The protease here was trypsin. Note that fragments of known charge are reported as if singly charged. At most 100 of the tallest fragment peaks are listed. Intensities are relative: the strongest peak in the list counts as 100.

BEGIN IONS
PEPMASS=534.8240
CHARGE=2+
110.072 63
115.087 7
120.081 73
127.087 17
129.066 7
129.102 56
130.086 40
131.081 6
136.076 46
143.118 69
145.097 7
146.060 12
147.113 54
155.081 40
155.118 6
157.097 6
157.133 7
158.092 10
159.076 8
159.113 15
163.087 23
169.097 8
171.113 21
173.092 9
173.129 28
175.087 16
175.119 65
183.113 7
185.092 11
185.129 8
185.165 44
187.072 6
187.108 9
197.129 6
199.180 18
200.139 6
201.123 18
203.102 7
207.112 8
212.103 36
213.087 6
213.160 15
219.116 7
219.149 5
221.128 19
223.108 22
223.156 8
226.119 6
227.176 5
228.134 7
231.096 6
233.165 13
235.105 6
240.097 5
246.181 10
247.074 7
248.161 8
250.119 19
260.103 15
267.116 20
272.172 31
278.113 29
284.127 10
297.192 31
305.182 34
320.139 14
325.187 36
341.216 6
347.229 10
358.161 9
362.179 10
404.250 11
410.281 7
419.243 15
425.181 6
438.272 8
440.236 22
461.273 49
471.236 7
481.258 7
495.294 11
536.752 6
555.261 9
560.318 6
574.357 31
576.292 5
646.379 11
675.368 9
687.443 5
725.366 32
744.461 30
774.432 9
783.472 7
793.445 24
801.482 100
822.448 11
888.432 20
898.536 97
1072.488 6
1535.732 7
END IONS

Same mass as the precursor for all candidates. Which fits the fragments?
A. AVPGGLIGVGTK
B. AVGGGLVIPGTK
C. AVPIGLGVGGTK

A
b and y ions that find a matching peak: 13 for A, 6 for B and 8 for C.

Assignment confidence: high
Fragment matches:
- y1, 147.113
- y2, 248.161
- y3, 305.182
- y4, 404.250
- y5, 461.273
- y6, 574.357
- y7, 687.443
- y8, 744.461
- y9, 801.482
- y10, 898.536
- b2, 171.113
- b4, 325.187
- b6, 495.294
- y1-18, 129.102
- y1-17, 130.086
- y9-18, 783.472
- a2, 143.118
- a4, 297.192
- internal PGG, 212.103
- internal GGL, 228.134
- internal GGLI, 341.216
- internal PGGLI, 438.272